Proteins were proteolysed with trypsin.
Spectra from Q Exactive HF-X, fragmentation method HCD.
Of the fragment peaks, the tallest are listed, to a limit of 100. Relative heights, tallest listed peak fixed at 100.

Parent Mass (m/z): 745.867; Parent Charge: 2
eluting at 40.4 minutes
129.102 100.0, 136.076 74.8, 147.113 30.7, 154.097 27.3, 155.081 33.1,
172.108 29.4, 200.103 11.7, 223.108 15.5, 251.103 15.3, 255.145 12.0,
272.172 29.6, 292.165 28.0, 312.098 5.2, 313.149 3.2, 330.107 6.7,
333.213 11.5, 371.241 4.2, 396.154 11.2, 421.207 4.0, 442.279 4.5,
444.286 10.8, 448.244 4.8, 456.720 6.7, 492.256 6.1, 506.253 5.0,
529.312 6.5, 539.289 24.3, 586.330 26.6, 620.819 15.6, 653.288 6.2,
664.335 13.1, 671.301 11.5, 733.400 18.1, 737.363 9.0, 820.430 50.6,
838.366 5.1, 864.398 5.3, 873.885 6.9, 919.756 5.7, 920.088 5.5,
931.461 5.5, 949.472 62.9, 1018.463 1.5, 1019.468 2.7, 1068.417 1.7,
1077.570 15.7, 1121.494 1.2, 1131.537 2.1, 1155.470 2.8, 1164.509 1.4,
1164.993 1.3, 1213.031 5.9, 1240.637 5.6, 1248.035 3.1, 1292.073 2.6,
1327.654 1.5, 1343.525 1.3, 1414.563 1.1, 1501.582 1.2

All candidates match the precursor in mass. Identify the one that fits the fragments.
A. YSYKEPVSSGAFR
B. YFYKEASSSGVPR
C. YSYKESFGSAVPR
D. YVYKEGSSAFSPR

The answer is C. In terms of matched b and y ions, the counts are 10 for A, 4 for B, 16 for C and 3 for D.

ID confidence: high
Ion assignments: 136.076 [imm(Y)], 223.108 [a2], 251.103 [b2], 255.145 [y2-NH3], 272.172 [y2], 292.165 [internal-YK], 371.241 [y3], 396.154 [b3-H2O], 421.207 [internal-YKE], 442.279 [y4], 529.312 [y5], 539.289 [y10²⁺], 586.330 [y6], 620.819 [y11²⁺], 653.288 [b5-H2O], 664.335 [y12²⁺], 671.301 [b5], 733.400 [y7], 820.430 [y8], 931.461 [y9-H2O], 949.472 [y9], 1077.570 [y10], 1240.637 [y11], 1327.654 [y12]